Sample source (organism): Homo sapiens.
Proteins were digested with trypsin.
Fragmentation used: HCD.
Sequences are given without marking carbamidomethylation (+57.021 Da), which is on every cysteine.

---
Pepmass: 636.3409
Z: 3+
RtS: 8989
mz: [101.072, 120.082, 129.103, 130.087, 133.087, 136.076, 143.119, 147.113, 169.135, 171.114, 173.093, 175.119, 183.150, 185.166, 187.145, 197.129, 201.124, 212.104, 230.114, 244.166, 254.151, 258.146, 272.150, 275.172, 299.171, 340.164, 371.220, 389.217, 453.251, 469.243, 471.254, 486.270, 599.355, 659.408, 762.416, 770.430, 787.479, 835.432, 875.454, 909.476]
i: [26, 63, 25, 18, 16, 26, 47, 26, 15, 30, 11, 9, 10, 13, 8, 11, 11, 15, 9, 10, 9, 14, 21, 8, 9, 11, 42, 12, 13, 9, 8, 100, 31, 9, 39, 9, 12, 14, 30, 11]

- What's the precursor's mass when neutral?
  First m/z − 1.00728, then × 3: 1906.001 Da.

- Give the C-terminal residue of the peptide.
  Lysine, K.

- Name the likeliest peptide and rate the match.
  GLQTAVLSNNFYLPNQK (prob. 0.99)

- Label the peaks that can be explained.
  Q immonium 101.072
F immonium 120.082
y1-H2O 129.103
y1-NH3 130.087
Y immonium 136.076
a2 143.119
y1 147.113
b2 171.114
internal TA 173.093
internal LS 201.124
internal PN 212.104
internal QT 230.114
y2-NH3 258.146
y2 275.172
b3 299.171
internal PNQ 340.164
y3 389.217
b5-H2O 453.251
y4-NH3 469.243
b5 471.254
y4 486.270
y5 599.355
y6 762.416
b8 770.430
y7 909.476

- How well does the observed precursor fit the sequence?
  Calc. m/z 636.3389, error +3.1 ppm.

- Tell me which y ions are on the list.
  y1, y2, y3, y4, y5, y6 and y7.

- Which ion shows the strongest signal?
  m/z 486.270 is identified as y4, representing the last 4 residues (PNQK), charge 1+.